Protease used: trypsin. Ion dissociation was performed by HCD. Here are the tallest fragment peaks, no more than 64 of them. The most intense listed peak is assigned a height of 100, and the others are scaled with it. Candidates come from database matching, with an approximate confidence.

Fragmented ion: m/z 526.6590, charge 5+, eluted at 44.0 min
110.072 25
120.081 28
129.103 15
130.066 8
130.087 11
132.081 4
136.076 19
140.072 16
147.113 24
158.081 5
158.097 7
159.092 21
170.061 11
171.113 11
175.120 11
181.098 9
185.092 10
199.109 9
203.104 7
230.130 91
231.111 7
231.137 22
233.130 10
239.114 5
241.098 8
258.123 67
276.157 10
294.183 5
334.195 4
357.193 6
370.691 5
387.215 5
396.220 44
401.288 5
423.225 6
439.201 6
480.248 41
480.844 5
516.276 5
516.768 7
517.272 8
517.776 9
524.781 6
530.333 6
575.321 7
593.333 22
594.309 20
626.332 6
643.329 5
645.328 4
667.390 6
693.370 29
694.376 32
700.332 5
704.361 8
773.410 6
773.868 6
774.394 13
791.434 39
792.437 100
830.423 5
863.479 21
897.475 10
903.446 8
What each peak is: 175.120 y1 +R, 401.288 y3 +LL, 530.333 y4 +E, 667.390 y5 +H, 334.195 y5++, 897.475 y7 +TE, 517.776 y8++ +H, 700.332 y11++ +N(+0.98)SY, 773.868 y12++ +F, 830.423 y13++ +I, 203.104 a2, 110.072 immonium H, 120.081 immonium F, 136.076 immonium Y
Peptide: ETPYLTHQIFN(+0.98)SYHTEHELLR
Match probability: 85%
Next best: none of these [15%]
Modified residues: deamidation on N11
Molecular formula: C119H173N31O37
Calculated mass: 2628.2609 Da
Mass error: -0.9 ppm
Share of listed intensity explained: 14%
Bond coverage: 9 of 20
Observed mass: 2628.259 Da